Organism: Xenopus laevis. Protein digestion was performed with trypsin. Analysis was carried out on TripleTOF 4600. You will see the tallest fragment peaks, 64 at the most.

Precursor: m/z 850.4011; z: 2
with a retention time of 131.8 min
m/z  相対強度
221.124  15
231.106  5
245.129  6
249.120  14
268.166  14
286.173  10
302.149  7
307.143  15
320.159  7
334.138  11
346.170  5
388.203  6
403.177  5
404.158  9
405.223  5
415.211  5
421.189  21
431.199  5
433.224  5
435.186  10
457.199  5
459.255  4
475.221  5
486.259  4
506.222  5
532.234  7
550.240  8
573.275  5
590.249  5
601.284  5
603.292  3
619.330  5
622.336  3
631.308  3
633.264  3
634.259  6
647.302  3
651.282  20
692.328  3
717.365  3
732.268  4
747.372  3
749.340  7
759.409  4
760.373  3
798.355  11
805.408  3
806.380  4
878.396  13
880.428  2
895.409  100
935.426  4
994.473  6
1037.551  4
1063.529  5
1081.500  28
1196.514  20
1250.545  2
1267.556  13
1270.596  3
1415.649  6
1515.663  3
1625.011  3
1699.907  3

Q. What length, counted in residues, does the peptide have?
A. 14 residues in total.

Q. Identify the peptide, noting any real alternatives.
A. LATFADWPFTENC(cam)K
Confidence: 99%

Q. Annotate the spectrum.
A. 245.129 = internal PF; 268.166 = b(3)-H2O; 286.173 = b(3); 307.143 = y(2); 403.177 = y(3)-H2O; 404.158 = y(3)-NH3; 421.189 = y(3); 475.221 = internal PFTE; 532.234 = y(8)-H2O++; 550.240 = y(4); 590.249 = y(9)-NH3++; 633.264 = y(5)-H2O; 634.259 = y(5)-NH3; 651.282 = y(5); 749.340 = y(12)-H2O++; 798.355 = y(6); 805.408 = b(7); 878.396 = y(7)-NH3; 895.409 = y(7); 1081.500 = y(8); 1196.514 = y(9); 1250.545 = y(10)-NH3; 1267.556 = y(10); 1515.663 = y(12)

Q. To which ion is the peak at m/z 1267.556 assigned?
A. At m/z 1267.556 the ion is y(10), which denotes the last 10 residues (ADWPFTENCK), charge 1+.

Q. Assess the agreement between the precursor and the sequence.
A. The m/z calculates to 850.3929, so the error is +9.7 ppm.